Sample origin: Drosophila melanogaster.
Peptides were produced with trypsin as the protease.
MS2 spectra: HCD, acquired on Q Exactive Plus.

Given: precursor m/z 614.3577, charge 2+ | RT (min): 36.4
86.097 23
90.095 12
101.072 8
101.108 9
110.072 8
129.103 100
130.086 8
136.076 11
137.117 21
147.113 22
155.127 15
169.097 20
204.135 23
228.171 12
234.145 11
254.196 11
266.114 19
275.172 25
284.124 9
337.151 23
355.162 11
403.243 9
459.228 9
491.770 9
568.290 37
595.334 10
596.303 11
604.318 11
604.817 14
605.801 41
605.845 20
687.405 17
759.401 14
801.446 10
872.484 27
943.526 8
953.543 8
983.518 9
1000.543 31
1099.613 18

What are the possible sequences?
KVQLENIQAGK 99%

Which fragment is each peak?
imm. L/I = 86.10 | imm. Q = 101.07 | a1 = 101.11 | y1-H2O = 129.10 | y1-NH3 = 130.09 | y1 = 147.11 | y2 = 204.14 | b2 = 228.17 | y3 = 275.17 | y9-H2O^2+ = 491.77 | prec-NH3^2+ = 605.85 | y7 = 759.40 | y8 = 872.48 | b8 = 953.54 | y9-NH3 = 983.52 | y9 = 1000.54 | y10 = 1099.61

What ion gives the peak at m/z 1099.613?
The peak at m/z 1099.613 is y10: the last 10 residues (VQLENIQAGK), charge 1+.